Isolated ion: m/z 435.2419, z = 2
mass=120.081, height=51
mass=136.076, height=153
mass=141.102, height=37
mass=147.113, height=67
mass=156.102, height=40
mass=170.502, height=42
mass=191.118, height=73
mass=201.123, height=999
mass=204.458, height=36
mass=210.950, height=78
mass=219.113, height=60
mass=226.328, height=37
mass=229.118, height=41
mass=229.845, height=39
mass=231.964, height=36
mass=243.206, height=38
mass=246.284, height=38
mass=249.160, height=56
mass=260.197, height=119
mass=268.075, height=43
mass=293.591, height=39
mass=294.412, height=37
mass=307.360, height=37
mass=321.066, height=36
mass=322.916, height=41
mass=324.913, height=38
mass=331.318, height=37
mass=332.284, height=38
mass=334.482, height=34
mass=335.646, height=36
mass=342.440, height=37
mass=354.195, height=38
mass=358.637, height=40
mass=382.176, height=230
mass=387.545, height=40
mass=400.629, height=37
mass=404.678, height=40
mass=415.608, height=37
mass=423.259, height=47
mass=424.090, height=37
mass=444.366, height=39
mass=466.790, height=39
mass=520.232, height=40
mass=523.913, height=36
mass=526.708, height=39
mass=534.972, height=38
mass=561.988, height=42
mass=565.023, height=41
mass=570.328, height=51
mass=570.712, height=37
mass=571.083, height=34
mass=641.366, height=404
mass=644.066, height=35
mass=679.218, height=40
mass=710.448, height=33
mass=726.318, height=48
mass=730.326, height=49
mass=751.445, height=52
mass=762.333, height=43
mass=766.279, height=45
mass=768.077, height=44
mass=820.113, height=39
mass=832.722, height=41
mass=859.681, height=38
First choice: DIAFYIK (confidence 99%)
Molecular formula: C43H64N8O11
Explained intensity: 52%
Cleavages seen: 5 of 6
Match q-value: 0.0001
Protein match: Dynein 11 kDa light chain, flagellar outer arm (Q39579)
Residues: 52-58
Order not fixed by the main ion series: D1-I2
Identified fragments:
120.081: imm F
136.076: imm Y
147.113: y1
191.118: AF-CO internal
201.123: a2
219.113: AF internal
229.118: b2
260.197: y2
382.176: AFY internal
423.259: y3
570.328: y4
641.366: y5

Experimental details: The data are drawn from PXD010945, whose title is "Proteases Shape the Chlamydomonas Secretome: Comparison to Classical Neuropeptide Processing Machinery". Organism(s): Chlamydomonas reinhardtii. Conditions of this sample: material: soluble secretome of mating gametes; extract: SDS-PAGE gel slice, tryptic digest. Enzyme used for proteolysis: trypsin. The measurements were made on Orbitrap Fusion.